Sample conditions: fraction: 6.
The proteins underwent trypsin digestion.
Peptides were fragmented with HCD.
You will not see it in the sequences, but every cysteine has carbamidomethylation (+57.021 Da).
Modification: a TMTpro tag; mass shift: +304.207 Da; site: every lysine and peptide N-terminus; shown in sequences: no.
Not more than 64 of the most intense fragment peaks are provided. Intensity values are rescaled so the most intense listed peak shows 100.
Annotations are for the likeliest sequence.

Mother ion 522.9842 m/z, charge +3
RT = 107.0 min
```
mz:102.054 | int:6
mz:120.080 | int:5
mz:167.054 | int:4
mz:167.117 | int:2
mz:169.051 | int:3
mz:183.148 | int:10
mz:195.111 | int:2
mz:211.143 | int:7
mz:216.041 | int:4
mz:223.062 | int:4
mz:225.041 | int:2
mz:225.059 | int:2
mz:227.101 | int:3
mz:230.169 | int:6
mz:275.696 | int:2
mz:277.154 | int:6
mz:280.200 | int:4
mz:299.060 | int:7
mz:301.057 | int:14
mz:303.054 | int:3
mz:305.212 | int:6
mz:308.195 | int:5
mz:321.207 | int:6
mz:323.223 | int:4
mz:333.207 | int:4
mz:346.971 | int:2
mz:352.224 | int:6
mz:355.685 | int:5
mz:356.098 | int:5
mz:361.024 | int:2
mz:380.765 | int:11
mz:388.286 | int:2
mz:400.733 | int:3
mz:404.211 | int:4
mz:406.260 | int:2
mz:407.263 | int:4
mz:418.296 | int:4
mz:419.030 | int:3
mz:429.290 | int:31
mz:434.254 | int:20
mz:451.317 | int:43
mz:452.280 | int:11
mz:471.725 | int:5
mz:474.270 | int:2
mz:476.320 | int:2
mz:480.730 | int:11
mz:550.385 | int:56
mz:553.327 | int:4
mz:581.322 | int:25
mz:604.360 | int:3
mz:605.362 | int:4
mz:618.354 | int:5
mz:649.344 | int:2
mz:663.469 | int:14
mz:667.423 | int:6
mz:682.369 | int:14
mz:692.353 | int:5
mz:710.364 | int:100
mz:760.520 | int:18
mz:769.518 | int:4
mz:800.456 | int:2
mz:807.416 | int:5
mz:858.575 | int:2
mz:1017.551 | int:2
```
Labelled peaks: 451.317: y_1 | 550.385: y_2 | 275.696: y_2++ | 663.469: y_3 | 760.520: y_4 | 380.765: y_4++ | 429.290: y_5++ | 434.254: b_1 | 581.322: b_2 | 710.364: b_3 | 807.416: b_4 | 1017.551: b_6 | 692.353: b_3-H2O | 406.260: a_1 | 553.327: a_2 | 682.369: a_3 | 167.117: int PP-CO | 183.148: int PI-CO | 195.111: int PP | 211.143: int PI | 227.101: int EP | 308.195: int PPI | 407.263: int PPIV | 102.054: immonium E | 120.080: immonium F | 305.212: cleaved tag
Match: EFEPPIVK
Confidence in the match: confident, 99%
Alternative assignments: none close
PTMs: only the fixed ones | Elemental formula: C62[13C]14H121N11[15N]4O19 | Calculated monoisotopic mass: 1565.9314 Da | Error: -0.4 ppm | Explained intensity: 71% | Bond coverage: 7 of 7 | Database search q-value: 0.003 | Precursor neutral mass: 1565.931 Da | Order not fixed by the main ion series: none